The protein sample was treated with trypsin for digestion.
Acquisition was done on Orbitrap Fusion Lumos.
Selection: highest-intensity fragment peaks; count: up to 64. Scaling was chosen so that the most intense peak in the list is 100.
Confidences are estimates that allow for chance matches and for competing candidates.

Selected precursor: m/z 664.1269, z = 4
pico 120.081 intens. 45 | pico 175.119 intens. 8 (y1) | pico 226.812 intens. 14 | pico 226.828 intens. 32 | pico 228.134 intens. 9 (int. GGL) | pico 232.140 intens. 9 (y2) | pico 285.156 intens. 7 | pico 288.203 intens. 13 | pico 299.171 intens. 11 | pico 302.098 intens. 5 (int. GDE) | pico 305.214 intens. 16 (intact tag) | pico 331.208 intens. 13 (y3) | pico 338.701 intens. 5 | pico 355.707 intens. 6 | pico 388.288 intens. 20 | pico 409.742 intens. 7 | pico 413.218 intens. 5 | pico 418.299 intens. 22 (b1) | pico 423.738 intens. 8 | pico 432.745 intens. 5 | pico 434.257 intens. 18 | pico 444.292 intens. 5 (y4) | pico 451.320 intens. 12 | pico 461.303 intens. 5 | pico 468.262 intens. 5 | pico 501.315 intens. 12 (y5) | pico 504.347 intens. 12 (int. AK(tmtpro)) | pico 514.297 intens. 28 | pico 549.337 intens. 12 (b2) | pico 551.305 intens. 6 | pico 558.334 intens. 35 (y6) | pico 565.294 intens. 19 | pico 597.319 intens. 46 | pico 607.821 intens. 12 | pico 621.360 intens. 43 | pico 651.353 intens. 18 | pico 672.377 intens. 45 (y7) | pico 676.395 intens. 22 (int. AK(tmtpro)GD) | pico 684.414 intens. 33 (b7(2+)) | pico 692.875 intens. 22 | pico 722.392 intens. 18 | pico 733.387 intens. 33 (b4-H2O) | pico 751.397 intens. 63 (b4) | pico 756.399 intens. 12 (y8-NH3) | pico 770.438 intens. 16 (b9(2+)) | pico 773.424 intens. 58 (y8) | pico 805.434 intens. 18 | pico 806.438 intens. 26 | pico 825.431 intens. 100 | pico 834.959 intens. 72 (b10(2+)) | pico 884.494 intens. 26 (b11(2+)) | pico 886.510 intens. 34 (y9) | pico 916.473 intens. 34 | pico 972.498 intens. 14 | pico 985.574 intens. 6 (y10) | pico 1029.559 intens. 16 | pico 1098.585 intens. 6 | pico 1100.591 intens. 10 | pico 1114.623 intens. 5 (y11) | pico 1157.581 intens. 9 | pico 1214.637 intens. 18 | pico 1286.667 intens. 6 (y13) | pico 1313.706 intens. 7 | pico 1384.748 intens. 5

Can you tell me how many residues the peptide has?
The peptide is 20 residues long.

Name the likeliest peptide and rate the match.
(tmtpro)-LMDSIAK(tmtpro)GDEVLTNGGLVGR (confidence 99%)
Probably mixed in: (tmtpro)-EYIDFAGGIAVNALGHAHPELR, 4+, precursor 664.36. Ions: y2 288.203, y4 514.297, b2 597.319, y5 651.353, y6 722.392, b4 825.431, y8 916.473, b5 972.498, y9 1029.559, y10 1100.591, b8 1157.581, y11 1214.637, y12 1313.706, y13 1384.748